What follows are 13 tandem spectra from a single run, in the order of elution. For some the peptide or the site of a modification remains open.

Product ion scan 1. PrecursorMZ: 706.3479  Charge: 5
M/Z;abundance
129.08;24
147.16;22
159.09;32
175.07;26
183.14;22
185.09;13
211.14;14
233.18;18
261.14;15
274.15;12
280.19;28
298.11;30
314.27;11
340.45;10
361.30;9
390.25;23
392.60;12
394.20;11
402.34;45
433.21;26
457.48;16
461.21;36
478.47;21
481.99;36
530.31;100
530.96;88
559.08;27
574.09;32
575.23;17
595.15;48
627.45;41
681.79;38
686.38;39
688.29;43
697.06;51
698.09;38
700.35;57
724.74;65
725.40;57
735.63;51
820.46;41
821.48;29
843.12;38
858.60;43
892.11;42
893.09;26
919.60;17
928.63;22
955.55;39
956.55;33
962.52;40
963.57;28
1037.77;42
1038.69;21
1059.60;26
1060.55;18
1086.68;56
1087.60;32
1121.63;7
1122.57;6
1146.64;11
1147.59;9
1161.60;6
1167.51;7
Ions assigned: none made
Best hit: no peptide assigned

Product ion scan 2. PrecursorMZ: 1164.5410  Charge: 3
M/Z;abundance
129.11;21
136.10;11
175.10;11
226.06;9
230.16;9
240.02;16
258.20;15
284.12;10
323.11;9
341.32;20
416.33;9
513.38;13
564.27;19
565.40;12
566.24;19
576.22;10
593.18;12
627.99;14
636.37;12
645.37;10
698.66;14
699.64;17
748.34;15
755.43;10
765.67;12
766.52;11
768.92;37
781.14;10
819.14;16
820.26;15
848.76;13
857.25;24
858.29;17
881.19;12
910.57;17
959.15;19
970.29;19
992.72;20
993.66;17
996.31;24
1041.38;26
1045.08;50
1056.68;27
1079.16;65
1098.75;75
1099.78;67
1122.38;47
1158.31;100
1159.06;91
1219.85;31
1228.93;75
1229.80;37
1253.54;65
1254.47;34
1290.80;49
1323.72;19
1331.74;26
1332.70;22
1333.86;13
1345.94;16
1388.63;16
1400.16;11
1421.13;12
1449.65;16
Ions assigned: 1158.31 = parent-H2O 3+; 1253.54 = y13; 1045.08 = y31 3+; 768.92 = y15 2+; 1254.47 = y13 iso1; 1056.68 = y21 2+; 1041.38 = y11; 970.29 = y10; 240.02 = b2-H2O; 1449.65 = y29 2+; 258.20 = b2; 593.18 = b5; 1421.13 = y28 2+; 175.10 = y1; 136.10 = imm(Y); 576.22 = b5-NH3
Best hit: EQTFSGGTSQDIKGSESSKPWPDATTYGAGSASR as its M+1 isotope
Chance of being right: 0.90
Modifications: none; Monoisotopic mass: 3489.5920 Da; Cleavages seen: 10 of 33; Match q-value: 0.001

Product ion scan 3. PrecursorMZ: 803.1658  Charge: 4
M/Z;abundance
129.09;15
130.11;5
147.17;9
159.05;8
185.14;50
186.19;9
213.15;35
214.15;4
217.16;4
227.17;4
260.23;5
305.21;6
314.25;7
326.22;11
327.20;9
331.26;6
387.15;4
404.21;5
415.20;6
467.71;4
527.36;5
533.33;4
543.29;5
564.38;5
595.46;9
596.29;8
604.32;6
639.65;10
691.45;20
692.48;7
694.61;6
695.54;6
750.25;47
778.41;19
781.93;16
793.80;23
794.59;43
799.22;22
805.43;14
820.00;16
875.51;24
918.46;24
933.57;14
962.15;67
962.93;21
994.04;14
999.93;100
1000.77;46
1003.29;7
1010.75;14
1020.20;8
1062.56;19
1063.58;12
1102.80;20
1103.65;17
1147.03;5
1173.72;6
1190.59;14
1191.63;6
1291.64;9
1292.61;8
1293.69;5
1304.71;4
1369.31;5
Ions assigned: 999.93 = y29 3+; 962.15 = y28 3+; 185.14 = a2; 213.15 = b2; 918.46 = y27 3+; 875.51 = y26 3+; 1102.80 = y11 or b10; 781.93 = y15 2+; 1010.75 = y20 2+ or b19 2+; 326.22 = b3; 147.17 = y1; 595.46 = b11 2+ or y12 2+; 314.25 = y3-NH3; 331.26 = y3; 527.36 = y5; 260.23 = y2; 1147.03 = b22 2+; 1304.71 = y13
Best hit: VIIMEKGPHPSSTVGLEEDSGKESSSPVALK as its M+1 isotope
Chance of being right: 0.90
Modifications: none; Monoisotopic mass: 3207.6333 Da; Cleavages seen: 11 of 30; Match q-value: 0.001

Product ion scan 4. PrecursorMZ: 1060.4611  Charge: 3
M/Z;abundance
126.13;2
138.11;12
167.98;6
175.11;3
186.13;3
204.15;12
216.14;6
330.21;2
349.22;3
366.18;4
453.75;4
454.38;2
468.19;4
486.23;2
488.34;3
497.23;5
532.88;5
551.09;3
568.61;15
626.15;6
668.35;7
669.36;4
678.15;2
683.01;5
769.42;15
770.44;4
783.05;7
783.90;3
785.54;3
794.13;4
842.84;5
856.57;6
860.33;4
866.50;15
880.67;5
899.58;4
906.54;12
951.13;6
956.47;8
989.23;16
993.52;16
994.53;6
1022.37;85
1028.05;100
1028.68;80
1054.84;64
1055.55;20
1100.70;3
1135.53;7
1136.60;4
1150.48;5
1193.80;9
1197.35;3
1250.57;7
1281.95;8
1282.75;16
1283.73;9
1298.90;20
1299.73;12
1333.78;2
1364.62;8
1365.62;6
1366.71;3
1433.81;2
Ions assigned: 1028.05 = parent-H3PO4 3+; 1054.84 = parent-H2O 3+; 1298.90 = y24 2+; 993.52 = y9; 989.23 = y28 3+; 866.50 = y24 3+; 568.61 = y11 2+; 769.42 = y7; 906.54 = y8; 1193.80 = y22 2+; 1364.62 = y13; 1135.53 = y11; 668.35 = y6; 1250.57 = y12; 783.05 = y15 2+; 994.53 = y9 iso1; 216.14 = b2; 856.57 = y16 2+; 1365.62 = y13 iso1; 683.01 = y13 2+; 497.23 = y9 2+; 532.88 = y10 2+; 453.75 = y8 2+; 899.58 = b17-H2O 2+; 770.44 = y7 iso1; 1136.60 = y11 iso1; 349.22 = y3; 486.23 = b6-H3PO4; 330.21 = b4; 1433.81 = y28-H3PO4 2+
Best hit: SQGGSS(ph)PLSRENSTFSINDAASHTSTMSSR
Chance of being right: 0.75
Close rivals: SQGGS(ph)SPLSRENSTFSINDAASHTSTMSSR (prob. 0.20)

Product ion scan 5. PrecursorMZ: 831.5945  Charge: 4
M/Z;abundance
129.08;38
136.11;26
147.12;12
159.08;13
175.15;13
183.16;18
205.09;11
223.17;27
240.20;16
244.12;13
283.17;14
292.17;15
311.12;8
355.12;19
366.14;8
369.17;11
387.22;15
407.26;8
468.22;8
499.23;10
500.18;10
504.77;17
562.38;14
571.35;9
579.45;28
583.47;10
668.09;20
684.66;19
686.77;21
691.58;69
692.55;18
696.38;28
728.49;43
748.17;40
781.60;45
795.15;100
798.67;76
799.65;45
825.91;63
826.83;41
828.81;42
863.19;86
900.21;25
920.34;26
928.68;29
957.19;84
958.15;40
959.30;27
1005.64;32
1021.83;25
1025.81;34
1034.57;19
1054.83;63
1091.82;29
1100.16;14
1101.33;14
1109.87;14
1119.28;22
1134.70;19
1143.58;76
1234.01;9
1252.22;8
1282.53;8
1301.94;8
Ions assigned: 863.19 = y15 2+; 957.19 = y17 2+; 798.67 = y14 2+; 691.58 = y12 2+; 748.17 = y13 2+; 928.68 = y16 2+; 223.17 = a2; 136.11 = imm(Y); 1021.83 = y18 2+; 504.77 = y9 2+; 562.38 = y5; 175.15 = y1; 366.14 = b3
Best hit: SYDKPMVDDDDEGMETLEEDTEESSRSGR as its M+1 isotope
Chance of being right: 0.99
Modifications: none; Monoisotopic mass: 3321.3409 Da; Cleavages seen: 11 of 28; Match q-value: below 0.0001

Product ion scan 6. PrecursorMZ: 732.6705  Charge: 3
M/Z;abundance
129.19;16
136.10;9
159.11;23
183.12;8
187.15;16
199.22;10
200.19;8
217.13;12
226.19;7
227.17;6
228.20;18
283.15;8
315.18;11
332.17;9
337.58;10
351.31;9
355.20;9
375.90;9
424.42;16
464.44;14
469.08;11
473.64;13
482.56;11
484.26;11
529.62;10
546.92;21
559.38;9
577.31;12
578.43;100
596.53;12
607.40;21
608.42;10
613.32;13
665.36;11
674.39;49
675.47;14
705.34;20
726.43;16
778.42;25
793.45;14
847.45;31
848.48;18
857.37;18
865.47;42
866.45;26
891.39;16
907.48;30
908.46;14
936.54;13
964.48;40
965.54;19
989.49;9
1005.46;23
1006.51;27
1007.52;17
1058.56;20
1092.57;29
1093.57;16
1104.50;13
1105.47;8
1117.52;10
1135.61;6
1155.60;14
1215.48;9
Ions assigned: 578.43 = b6; 865.47 = b9; 964.48 = b10; 847.45 = b9-H2O; 907.48 = y8-H3PO4; 1092.57 = b11; 1006.51 = y9-H3PO4; 866.45 = b9 iso1; 778.42 = b8; 1005.46 = y8; 607.40 = y5-H3PO4; 546.92 = b11 2+; 705.34 = y5; 965.54 = b10 iso1; 1007.52 = y9-H3PO4 iso1; 1093.57 = b11 iso1; 891.39 = y7; 908.46 = y8-H3PO4 iso1; 793.45 = y7-H3PO4; 1104.50 = y9; 217.13 = y2-H3PO4; 577.31 = y4; 596.53 = b12 2+; 315.18 = y2; 665.36 = b7; 608.42 = y5-H3PO4 iso1; 332.17 = y3-H3PO4; 136.10 = imm(Y); 1105.47 = y9 iso1
Best hit: GSYRGGSISVQVNSVKFDS(ph)E
Chance of being right: 0.95
Modifications: phosphorylation on S19; Monoisotopic mass: 2194.9896 Da; Cleavages seen: 11 of 19; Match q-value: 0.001

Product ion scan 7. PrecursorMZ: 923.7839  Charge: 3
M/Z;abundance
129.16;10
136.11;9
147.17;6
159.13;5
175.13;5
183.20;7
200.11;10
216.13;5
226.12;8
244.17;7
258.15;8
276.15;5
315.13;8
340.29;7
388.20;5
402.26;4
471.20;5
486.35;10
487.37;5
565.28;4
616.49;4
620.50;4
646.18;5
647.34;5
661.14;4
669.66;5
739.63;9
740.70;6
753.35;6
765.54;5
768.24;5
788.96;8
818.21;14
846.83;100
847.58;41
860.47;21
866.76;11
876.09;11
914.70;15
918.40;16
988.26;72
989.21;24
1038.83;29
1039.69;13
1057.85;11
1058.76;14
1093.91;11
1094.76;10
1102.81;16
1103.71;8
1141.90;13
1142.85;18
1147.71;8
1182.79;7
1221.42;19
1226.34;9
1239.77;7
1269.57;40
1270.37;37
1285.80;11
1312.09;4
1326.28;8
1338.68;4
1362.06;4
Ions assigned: 988.26 = y17 2+; 1038.83 = y18 2+; 818.21 = y14 2+; 876.09 = y15 2+; 1285.80 = y22 2+; 129.16 = y1-H2O; 200.11 = b2; 136.11 = imm(Y); 315.13 = b3; 183.20 = b2-NH3; 1239.77 = y10; 147.17 = y1; 216.13 = y2-H2O; 620.50 = y10 2+; 1312.09 = b23 2+; 565.28 = b5; 1338.68 = y11; 402.26 = b4
Best hit: AQDSYQTPQN(deam)PSIVPRPSELYYSK
Chance of being right: 0.65
Close rivals: AQDSYQTPQ(deam)NPSIVPRPSELYYSK (prob. 0.15); AQDSYQ(deam)TPQNPSIVPRPSELYYSK (prob. 0.15)

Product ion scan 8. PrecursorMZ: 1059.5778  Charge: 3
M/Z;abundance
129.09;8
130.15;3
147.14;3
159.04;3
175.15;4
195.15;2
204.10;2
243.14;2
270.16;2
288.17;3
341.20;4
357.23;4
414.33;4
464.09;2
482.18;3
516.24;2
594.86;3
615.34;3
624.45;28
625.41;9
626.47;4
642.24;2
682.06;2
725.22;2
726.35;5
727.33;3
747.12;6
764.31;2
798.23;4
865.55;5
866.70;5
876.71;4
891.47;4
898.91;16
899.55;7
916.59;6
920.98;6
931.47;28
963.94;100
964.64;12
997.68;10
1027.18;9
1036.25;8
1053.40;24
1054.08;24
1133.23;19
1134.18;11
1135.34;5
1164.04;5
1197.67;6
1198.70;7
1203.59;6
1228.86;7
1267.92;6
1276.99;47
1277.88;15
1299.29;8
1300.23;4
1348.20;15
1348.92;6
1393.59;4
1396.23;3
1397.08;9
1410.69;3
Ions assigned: 963.94 = y26 3+; 1276.99 = b23 2+; 931.47 = y25 3+ or y9-H2O; 624.45 = y6; 1053.40 = parent-H2O 3+; 898.91 = y24 3+; 1348.20 = y24 2+; 997.68 = y27 3+; 625.41 = y6 iso1; 1027.18 = y18 2+ or b19-H2O 2+; 1036.25 = b19 2+; 1299.29 = y23 2+; 129.09 = y1-H2O; 798.23 = y14 2+; 357.23 = y3; 414.33 = y4; 159.04 = a2; 1396.23 = y25 2+; 288.17 = b3; 147.14 = y1; 482.18 = b5; 243.14 = y2-NH3; 270.16 = b3-H2O
Best hit: EGTPPPPPPPRDLTETYKPRPLDPLGPLK as its M+1 isotope
Chance of being right: 0.99
Modifications: none; Monoisotopic mass: 3174.7077 Da; Cleavages seen: 11 of 28; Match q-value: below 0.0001

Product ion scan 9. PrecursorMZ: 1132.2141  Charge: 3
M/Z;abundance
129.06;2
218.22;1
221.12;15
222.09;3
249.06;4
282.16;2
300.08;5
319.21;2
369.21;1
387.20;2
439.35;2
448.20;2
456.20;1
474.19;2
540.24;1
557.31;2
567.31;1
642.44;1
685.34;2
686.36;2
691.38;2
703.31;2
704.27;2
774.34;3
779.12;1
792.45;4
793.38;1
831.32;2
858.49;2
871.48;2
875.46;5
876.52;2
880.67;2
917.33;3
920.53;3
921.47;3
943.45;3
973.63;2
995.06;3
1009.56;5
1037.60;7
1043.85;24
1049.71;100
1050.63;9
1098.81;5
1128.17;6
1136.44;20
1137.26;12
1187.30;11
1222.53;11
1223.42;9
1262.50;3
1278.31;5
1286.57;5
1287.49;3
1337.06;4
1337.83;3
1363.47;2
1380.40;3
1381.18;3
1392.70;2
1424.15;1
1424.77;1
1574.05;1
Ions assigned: 1049.71 = y9 or y29 3+; 1043.85 = y29-H2O 3+; 1136.44 = y20 2+; 221.12 = a2; 1222.53 = y22 2+; 1187.30 = y21 2+; 1098.81 = y30 3+; 1286.57 = y23 2+; 249.06 = b2; 792.45 = y7; 1337.06 = y24 2+; 917.33 = y16 2+; 921.47 = y8; 774.34 = y7-H2O; 129.06 = y1-H2O; 793.38 = y7 iso1
Best hit: TFPSDSSTQATPDLLKGQQELTQQ(deam)TNEETAK
Chance of being right: 0.25
Close rivals: TFPSDSSTQATPDLLKGQQELTQ(deam)QTNEETAK (prob. 0.20); TFPSDSSTQATPDLLKGQQ(deam)ELTQQTNEETAK (prob. 0.20); TFPSDSSTQATPDLLKGQ(deam)QELTQQTNEETAK (prob. 0.15); something unlisted (prob. 0.20)

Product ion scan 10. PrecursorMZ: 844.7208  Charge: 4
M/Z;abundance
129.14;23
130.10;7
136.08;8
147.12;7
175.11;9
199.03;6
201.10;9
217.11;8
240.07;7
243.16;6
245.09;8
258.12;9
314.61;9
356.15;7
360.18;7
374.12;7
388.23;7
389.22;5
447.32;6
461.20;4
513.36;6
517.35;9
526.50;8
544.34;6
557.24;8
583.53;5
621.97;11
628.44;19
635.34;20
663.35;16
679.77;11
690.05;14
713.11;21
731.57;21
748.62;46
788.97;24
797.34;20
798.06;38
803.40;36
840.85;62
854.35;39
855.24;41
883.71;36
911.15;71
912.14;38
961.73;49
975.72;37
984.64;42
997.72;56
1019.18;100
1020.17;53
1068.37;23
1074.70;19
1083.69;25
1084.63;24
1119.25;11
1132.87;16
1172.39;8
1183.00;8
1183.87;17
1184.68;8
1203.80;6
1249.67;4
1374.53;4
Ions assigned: 984.64 = y10; 854.35 = b8 or b16 2+; 798.06 = b15 2+ or b22 3+; 975.72 = y19 2+ or b18 2+; 803.40 = y23 3+; 129.14 = y1-H2O; 713.11 = b13 2+ or y14 2+; 147.12 = y1; 243.16 = y5 2+
Best hit: VIPVALFNIVDSRGLINELCSHVIESAGIAPK as its M+1 isotope
Chance of being right: 0.30
Close rivals: something unlisted (prob. 0.70)

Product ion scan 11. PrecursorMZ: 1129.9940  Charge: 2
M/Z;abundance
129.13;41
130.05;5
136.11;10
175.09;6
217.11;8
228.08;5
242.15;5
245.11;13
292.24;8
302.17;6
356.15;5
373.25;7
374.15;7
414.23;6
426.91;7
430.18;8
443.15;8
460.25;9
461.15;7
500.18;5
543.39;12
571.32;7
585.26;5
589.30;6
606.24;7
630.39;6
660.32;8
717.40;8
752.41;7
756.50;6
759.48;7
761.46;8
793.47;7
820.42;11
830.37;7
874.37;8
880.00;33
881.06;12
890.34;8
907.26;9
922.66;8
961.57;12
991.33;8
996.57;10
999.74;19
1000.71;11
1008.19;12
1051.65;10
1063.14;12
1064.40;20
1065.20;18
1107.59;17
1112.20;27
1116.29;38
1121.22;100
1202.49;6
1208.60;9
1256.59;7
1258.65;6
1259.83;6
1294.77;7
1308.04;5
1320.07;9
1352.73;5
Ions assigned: none made
Best hit: unidentified

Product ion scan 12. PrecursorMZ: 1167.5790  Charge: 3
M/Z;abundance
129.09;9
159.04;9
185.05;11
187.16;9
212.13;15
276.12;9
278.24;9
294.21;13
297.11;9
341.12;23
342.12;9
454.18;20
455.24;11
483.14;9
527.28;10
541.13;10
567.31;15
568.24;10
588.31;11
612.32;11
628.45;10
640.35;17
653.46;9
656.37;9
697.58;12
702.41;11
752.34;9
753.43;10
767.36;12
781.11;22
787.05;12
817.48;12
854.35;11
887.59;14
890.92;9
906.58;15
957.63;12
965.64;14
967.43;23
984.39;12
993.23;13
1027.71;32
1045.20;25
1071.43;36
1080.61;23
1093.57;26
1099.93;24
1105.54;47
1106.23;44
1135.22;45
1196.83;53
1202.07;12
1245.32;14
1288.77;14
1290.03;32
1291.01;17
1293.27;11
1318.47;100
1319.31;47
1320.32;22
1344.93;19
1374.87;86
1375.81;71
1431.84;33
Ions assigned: none made
Best hit: unidentified

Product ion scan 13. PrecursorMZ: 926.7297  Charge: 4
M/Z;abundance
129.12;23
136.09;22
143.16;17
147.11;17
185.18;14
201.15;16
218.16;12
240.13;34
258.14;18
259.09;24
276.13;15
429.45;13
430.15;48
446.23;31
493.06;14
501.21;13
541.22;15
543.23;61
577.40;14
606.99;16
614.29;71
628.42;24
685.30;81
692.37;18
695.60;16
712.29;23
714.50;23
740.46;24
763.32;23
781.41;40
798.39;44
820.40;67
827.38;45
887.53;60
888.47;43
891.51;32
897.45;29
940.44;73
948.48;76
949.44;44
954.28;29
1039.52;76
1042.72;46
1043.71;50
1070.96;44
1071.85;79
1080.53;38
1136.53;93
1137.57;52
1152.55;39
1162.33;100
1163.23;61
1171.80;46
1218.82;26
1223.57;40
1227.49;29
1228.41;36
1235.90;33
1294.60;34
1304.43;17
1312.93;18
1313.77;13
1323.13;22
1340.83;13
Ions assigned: 1162.33 = b21-H2O 2+; 1136.53 = y12; 948.48 = y10; 820.40 = y8; 887.53 = b7; 1137.57 = y12 iso1; 1042.72 = b18 2+; 949.44 = y10 iso1; 1070.96 = b19 2+; 888.47 = b7 iso1; 781.41 = b21 3+; 891.51 = y9; 446.23 = y4; 1227.49 = b22 2+; 1218.82 = b22-H2O 2+; 740.46 = b6; 259.09 = y2-NH3; 714.50 = b19 3+; 763.32 = y7; 129.12 = y1-H2O; 1312.93 = b24 2+; 692.37 = y6; 258.14 = y2-H2O; 147.11 = y1; 201.15 = a2; 606.99 = b10 2+; 695.60 = b18 3+; 276.13 = y2; 493.06 = b8 2+; 577.40 = y5
Best hit: VERLELFPVELEKDSEGLGISIIGMGAGADMGLEK as its M+1 isotope
Chance of being right: 0.90
Modifications: none; Monoisotopic mass: 3701.8896 Da; Cleavages seen: 19 of 34

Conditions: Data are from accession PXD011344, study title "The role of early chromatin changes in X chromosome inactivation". Taxon: Mus musculus. The study examines the order of chromatin and transcription changes during X chromosome loss of activity, induced by doxycycline-driven Xist expression in female mouse embryonic stem cells. To find HDAC3 interaction partners, anti-FLAG immunoprecipitations from endogenously 3xFLAG-tagged HDAC3 cells were compared with untagged parental cells by label-free mass spectrometry, in five replicates each. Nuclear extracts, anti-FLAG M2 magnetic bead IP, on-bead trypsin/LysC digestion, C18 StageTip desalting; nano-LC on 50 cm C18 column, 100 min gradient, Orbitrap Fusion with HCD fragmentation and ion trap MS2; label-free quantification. Sample conditions: strain: TX1072 female embryonic stem cell line or derived clone; material: embryonic stem cell nuclear extract; extract: anti-FLAG immunoprecipitation, on-bead digest. The proteins underwent trypsin digestion. Instrument used: Orbitrap Fusion. Fragmentation used: HCD. Fragment tolerance: 0.5 m/z.